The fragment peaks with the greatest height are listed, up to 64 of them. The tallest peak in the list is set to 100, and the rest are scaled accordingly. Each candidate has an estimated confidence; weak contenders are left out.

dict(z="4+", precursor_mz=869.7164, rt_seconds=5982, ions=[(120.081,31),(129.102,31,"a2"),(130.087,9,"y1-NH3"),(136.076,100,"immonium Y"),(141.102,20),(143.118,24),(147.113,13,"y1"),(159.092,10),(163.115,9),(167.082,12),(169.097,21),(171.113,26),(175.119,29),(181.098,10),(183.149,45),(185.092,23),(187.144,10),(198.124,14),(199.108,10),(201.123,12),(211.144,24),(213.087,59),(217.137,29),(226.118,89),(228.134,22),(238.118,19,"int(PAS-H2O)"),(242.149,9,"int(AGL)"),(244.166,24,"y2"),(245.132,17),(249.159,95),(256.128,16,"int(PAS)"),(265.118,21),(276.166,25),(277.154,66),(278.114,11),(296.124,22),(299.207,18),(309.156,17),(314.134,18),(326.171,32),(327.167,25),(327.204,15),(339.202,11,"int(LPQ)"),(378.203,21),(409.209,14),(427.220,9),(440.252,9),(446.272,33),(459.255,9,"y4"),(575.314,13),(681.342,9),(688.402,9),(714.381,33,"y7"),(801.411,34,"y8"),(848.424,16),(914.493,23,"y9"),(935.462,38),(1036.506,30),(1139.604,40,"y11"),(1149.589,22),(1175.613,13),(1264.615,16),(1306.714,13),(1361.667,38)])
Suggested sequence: VGVVGHLNSGTTIPASSIYNQAGLPQISPSATNPK - possible, 60%
Measured neutral mass: 3474.836 Da

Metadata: Sample details: organism: wastewater treatment plant microbial community; extract: total protein, tryptic peptides. Proteolytic enzyme: trypsin. The measurements used Q Exactive Plus as the mass spectrometer and HCD for fragmentation.